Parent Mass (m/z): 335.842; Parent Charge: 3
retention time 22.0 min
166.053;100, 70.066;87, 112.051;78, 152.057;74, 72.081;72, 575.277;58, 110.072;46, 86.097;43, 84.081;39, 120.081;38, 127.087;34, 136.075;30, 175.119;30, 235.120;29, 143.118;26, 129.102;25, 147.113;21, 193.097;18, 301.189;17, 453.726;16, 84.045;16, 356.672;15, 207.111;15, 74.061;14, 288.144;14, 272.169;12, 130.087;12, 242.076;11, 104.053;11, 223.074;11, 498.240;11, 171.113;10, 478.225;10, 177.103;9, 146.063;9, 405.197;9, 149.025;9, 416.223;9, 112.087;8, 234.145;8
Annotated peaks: [(175.119, "y1 +R"), (478.225, "y4 +SSE"), (575.277, "y5 +P"), (288.144, "y5^2+"), (356.672, "y6^2+ +H"), (405.197, "y7^2+ +P"), (453.726, "y8^2+ +P"), (70.066, "imm. P"), (72.081, "imm. V"), (84.045, "imm. E-H2O"), (110.072, "imm. H"), (112.087, "imm. R-NH3")]
Best hit: VPPHPSSER (0.99)
Modified residues: none; Chemical formula: C43H68N14O14; Calculated mass: 1004.5039 Da; Share of listed intensity explained: 35%; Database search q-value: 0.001; Order not shown by the fragments: S6-E8

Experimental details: Source species: Mus musculus. Sample conditions: genotype: wild type. The protein sample was treated with trypsin for digestion. Instrument used: Q Exactive Plus. Fragmentation used: HCD.